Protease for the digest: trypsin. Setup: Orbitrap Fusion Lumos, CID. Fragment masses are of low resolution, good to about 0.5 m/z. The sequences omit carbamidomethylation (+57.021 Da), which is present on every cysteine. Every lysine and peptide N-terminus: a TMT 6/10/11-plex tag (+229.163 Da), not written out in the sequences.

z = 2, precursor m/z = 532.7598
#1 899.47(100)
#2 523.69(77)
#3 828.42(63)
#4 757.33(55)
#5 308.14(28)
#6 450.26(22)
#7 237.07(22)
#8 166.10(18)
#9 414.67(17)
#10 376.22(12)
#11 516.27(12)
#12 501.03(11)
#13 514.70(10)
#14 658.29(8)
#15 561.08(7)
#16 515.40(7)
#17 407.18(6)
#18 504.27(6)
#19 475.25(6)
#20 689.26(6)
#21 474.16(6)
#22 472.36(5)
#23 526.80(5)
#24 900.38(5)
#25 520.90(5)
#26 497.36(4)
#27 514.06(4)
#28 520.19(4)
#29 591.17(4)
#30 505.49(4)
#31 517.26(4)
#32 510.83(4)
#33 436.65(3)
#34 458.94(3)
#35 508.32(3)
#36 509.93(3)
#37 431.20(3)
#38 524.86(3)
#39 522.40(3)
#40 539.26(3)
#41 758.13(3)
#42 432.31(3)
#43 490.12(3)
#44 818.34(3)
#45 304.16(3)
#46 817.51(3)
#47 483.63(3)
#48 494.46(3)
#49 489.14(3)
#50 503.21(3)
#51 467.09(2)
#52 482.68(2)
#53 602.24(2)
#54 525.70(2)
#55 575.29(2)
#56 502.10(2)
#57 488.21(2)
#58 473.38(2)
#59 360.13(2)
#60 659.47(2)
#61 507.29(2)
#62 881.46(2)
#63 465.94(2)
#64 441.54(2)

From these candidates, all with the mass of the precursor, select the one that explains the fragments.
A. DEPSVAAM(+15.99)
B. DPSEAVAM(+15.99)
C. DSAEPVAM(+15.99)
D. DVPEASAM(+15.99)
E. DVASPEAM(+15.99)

A, sequence DEPSVAAM(+15.99).

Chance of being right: 98%
Peak identities: 899.47 = b7, 523.69 = precursor-H2O(2+), 828.42 = b6, 757.33 = b5, 308.14 = y3, 237.07 = y2, 166.10 = y1, 658.29 = b4, 407.18 = y4, 474.16 = b2, 900.38 = b7 M+1, 591.17 = y6, 659.47 = b4 M+1, 881.46 = b7-H2O